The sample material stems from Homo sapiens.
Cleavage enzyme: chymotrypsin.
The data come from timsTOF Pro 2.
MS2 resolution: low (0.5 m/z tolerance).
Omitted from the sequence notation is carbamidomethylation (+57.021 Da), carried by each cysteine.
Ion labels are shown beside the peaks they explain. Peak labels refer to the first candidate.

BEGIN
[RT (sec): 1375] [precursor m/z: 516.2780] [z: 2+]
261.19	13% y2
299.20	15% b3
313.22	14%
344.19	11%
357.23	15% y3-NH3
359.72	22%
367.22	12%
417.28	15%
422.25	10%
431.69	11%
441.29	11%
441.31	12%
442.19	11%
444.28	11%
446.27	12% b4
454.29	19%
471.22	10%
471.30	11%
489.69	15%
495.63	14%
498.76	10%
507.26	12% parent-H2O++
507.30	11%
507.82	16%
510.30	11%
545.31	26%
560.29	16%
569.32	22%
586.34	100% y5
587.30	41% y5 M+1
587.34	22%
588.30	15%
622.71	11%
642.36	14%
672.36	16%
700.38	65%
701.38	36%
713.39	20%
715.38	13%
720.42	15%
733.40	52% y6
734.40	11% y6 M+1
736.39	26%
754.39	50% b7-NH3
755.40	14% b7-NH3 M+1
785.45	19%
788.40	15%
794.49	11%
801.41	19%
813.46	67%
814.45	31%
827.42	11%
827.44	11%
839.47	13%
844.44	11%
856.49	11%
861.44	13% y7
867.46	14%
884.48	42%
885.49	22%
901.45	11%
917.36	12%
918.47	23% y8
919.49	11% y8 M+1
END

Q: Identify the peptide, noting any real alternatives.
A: LGQFPDIKN (99%)

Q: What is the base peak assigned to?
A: Peak m/z 586.34 -> y5: the last 5 residues (PDIKN), charge 1+.

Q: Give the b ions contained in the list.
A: b3 and b4.

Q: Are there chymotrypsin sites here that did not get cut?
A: Total missed: 1 (after L1).

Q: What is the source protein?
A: Amphiphysin (AMPH, P49418), residues 125 to 133.